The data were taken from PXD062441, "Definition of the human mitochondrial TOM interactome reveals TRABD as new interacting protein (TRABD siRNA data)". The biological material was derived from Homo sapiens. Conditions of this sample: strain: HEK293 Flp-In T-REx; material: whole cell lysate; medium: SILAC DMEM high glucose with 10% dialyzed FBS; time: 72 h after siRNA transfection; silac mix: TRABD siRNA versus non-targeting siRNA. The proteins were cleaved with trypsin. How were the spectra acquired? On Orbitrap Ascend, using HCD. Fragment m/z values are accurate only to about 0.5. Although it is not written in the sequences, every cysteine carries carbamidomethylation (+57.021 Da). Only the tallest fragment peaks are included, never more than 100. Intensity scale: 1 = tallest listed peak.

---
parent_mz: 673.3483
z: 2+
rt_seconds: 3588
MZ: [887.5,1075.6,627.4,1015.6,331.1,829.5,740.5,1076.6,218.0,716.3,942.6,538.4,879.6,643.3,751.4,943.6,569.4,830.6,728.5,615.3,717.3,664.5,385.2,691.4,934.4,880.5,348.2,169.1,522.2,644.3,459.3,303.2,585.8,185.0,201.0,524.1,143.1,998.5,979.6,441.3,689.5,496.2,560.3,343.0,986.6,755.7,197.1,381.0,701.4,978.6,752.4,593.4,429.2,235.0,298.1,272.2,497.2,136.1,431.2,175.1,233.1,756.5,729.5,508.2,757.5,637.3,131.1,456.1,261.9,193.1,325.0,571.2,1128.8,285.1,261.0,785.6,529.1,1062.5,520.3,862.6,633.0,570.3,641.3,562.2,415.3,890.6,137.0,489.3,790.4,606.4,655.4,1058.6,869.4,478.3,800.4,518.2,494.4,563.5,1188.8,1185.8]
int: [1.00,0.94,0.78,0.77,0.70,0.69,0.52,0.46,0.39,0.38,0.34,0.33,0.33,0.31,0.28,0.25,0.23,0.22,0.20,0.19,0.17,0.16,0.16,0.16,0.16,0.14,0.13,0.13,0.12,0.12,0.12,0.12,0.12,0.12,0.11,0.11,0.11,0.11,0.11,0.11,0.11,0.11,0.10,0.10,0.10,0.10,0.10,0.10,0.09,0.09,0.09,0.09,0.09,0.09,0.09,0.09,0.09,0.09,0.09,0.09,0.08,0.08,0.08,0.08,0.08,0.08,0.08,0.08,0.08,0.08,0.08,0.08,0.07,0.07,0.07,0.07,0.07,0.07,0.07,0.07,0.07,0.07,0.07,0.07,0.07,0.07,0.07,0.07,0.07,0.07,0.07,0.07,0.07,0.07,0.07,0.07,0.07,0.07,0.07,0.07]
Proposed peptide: CGLQFLGNIASR(+10.01) [almost certain]
Mods: a heavy SILAC label on R12 | Elemental formula: C51[13C]6H94N14[15N]4O17S | Theoretical neutral mass: 1344.6848 Da | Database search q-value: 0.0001 | Protein match: Ataxin-10 (ATXN10, Q9UBB4) | Residues: 134-145 | Protein's organism: Homo sapiens | Precursor neutral mass: 1344.682 Da | Stretches of unproven order: G7-N8
Peak annotations: [(185.0, "y1"), (218.0, "b2"), (272.2, "y2"), (303.2, "a3"), (331.1, "b3"), (343.0, "y3"), (431.2, "a4"), (441.3, "b4-H2O"), (459.3, "b4"), (593.4, "y11++"), (606.4, "b5"), (627.4, "y6"), (664.5, "precursor-H2O++"), (701.4, "b6-H2O"), (740.5, "y7"), (869.4, "y8-H2O"), (887.5, "y8"), (890.6, "b8"), (986.6, "b9-NH3"), (998.5, "y9-NH3"), (1015.6, "y9"), (1128.8, "y10"), (1185.8, "y11")]